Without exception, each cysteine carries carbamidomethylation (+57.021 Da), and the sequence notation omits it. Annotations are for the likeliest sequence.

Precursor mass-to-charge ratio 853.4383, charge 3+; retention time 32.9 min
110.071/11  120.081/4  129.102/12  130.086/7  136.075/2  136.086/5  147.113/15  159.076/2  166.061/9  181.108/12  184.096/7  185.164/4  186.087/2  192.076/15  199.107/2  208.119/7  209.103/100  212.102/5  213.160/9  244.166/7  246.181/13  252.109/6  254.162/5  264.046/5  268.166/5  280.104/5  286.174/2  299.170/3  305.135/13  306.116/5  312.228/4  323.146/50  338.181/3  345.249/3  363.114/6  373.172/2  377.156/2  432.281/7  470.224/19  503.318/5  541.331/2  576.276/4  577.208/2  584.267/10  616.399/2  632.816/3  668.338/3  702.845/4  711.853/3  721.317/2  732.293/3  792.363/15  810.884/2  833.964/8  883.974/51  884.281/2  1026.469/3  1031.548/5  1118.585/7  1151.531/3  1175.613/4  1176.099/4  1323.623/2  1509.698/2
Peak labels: Imm-H (110.071); y1-H2O (129.102); y1-NH3 (130.086); y1 (147.113); TG internal (159.076); a2 (181.108); PT internal (199.107); b2 (209.103); NP internal (212.102); y2 (246.181); HN internal (252.109); PR internal (254.162); SVV-H2O internal (268.166); SVV internal (286.174); b3-H2O (305.135); b3-NH3 (306.116); b3 (323.146); y3 (345.249); TGVD internal (373.172); y4 (432.281); PTGVD internal (470.224); y5 (503.318); y6 (616.399); b8 (792.363); y14++ (883.974); y19++ (1118.585); y20++ (1175.613)
Proposed peptide: AHNPTGVDPRPEQWK(+100.02)EIASVVK (0.40) / none of these (0.60)

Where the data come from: Sample: Mus musculus. Sample details: strain: C57BL/6; material: brain tissue; treatment: sham (saline injection); time: 3 days after surgery; extract: succinyllysine-enriched peptides. enzyme=trypsin. For these measurements the instrument was Q Exactive HF and fragmentation was done by HCD.